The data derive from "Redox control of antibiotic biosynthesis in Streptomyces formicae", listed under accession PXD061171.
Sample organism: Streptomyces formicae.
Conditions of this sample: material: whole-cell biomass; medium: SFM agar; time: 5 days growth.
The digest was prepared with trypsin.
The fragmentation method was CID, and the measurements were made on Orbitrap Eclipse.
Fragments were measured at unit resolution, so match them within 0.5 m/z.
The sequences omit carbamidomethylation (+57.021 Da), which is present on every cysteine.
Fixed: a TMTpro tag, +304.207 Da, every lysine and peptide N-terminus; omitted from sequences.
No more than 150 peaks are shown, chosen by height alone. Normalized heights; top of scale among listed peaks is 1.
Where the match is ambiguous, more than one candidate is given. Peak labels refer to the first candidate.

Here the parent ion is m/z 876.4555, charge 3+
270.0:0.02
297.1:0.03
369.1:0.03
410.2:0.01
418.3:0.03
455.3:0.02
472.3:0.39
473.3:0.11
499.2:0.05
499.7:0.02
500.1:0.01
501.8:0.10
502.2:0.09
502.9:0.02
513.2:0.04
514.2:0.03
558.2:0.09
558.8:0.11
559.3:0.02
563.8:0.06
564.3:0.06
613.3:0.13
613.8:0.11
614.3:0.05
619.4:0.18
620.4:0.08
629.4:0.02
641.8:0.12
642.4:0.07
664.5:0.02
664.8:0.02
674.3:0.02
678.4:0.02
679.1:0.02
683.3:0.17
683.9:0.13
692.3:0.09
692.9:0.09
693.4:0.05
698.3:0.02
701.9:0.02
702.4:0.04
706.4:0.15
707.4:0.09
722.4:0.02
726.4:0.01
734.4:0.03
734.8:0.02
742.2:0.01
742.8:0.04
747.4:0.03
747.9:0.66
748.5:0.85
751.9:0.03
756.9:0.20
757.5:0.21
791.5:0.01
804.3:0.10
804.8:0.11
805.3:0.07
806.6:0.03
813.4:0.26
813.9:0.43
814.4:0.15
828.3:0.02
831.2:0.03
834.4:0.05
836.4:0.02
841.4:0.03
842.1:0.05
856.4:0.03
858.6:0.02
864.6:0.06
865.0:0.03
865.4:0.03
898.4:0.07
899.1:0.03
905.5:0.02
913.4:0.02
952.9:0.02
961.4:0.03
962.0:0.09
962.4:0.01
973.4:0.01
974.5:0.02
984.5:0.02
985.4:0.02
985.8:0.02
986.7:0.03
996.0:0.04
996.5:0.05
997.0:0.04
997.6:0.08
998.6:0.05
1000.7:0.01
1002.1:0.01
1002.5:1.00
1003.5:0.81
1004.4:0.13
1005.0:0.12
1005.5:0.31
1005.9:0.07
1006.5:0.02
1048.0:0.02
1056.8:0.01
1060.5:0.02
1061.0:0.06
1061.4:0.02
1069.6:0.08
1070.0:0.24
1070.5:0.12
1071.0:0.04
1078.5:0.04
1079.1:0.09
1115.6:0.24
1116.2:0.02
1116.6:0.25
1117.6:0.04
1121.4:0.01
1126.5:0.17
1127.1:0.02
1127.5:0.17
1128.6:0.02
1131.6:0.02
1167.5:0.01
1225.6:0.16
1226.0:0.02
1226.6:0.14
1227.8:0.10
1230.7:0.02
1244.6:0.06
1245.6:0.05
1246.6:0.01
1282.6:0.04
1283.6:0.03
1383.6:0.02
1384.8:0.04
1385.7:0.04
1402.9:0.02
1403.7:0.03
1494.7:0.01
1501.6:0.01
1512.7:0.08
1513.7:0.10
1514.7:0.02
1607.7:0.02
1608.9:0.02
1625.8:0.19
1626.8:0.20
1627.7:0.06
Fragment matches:
y4: 472.3
y5: 619.4
y6: 706.4
y7: 834.4
y8: 905.5
y9: 1002.5
y9++: 501.8
y10: 1115.6
y10++: 558.8
y11: 1244.6
b1: 418.3
b5: 898.4
b6: 997.6
b7: 1126.5
b8: 1225.6
b8++: 613.3
b9: 1282.6
b9++: 641.8
b10++: 692.3
b11: 1512.7
b11++: 756.9
b12: 1625.8
b12++: 813.4
b15++: 962.0
b16++: 1005.5
b17++: 1078.5
b18++: 1127.1
y9-H2O: 984.5
y13-H2O: 1384.8
b10-H2O++: 683.3
b11-H2O++: 747.9
b12-H2O++: 804.3
b17-H2O++: 1069.6
y4 isotope: 473.3
y5 isotope: 620.4
y6 isotope: 707.4
b6 isotope: 998.6
y9 isotope: 1003.5
y11 isotope: 1245.6
b9 isotope: 1283.6
b12 isotope: 1626.8
Sequences that fit: {"ISYDDVEVGTELPAQSFPVTR": "secure, 99%"}
Molecular formula: C111[13C]7H184N26[15N]2O39
Monoisotopic mass: 2626.3451 Da
Share of listed intensity explained: 53%
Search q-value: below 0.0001
Source protein: MaoC family protein (KY5_4770, A0A291QDZ2)
Residues: 5-25
Residues the ladder does not order: S2-D5, V19-R21